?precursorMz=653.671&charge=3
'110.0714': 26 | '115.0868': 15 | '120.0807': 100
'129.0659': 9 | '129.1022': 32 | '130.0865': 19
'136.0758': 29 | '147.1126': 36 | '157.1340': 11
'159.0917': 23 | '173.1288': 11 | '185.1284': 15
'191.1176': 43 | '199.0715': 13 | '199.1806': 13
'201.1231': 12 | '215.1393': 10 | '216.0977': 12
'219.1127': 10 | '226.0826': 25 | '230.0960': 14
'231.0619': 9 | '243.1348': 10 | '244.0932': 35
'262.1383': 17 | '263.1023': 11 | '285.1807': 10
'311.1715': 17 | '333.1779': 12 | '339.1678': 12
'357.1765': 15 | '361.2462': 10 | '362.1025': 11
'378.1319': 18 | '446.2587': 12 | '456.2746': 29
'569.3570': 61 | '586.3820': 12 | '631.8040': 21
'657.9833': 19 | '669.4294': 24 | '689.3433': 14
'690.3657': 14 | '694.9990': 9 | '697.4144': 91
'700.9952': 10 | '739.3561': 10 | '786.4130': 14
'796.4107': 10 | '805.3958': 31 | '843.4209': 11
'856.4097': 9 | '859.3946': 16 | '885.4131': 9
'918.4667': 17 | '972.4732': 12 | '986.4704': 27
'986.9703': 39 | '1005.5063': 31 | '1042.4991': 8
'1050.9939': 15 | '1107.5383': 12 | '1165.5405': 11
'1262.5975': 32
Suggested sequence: RWILQPC[Carbamidomethyl]SLDDVDTLK 99%
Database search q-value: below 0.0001 | From protein: ADP-ribosylation factor-like protein 15 (Arl15, Q8BGR6) | Position in protein: 169-184 | Organism: Mus musculus
Fragment annotation: 697.4144 b5; 569.3570 b4; 147.1126 y1; 1262.5975 y11; 129.1022 y1-H2O; 1005.5063 y9; 805.3958 y7; 456.2746 b3; 159.0917 imm(W); 631.8040 y11^2; 130.0865 y1-NH3; 918.4667 y8; 690.3657 y6; 1165.5405 y10; 285.1807 b4^2; 361.2462 y3

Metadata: The study's record names Homo sapiens and Mus musculus. The sample: strain: C57BL/6; material: cerebellum; genotype: Sacs knockout; extract: whole tissue lysate (8 M urea); method: Orbitrap Exploris 480. Proteins were cut into peptides with trypsin. Fragmentation was carried out by HCD.